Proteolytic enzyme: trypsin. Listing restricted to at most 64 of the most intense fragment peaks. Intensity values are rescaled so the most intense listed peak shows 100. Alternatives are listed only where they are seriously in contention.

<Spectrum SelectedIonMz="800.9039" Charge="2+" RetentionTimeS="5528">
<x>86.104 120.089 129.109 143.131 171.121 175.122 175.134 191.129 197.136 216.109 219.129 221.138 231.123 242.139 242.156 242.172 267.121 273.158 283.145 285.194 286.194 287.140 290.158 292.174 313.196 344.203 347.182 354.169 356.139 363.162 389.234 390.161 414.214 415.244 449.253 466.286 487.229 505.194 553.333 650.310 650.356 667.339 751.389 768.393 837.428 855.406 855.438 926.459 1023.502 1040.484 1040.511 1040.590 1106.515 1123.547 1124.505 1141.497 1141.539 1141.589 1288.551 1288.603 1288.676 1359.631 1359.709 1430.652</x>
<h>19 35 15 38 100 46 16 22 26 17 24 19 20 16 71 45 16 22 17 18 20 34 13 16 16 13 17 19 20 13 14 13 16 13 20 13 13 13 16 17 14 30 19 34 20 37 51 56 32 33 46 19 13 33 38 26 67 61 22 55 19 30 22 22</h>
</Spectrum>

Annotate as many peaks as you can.
175.122: y1 +R; 466.286: y3 +YK; 768.393: y6 +TNS; 855.438: y7 +S; 926.459: y8 +A; 1040.511: y9 +N; 1141.539: y10 +T; 1288.603: y11 +F; 449.253: y3-NH3; 837.428: y7-H2O; 1023.502: y9-NH3; 1123.547: y10-H2O; 363.162: internal FTN; 390.161: internal STNS

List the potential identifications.
GLAAFTNASTNSYKR (near certain, 99%)

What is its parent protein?
Glutamine synthetase (glnA, P94845, Helicobacter pylori), residues 317 to 331.

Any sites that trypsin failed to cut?
The sequence shows 1: after K14.

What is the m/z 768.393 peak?
m/z 768.393 corresponds to y6, i.e. the last 6 residues (TNSYKR), charge 1+.

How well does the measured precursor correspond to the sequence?
The deviation from the calculated m/z of 800.9075 is -4.5 ppm.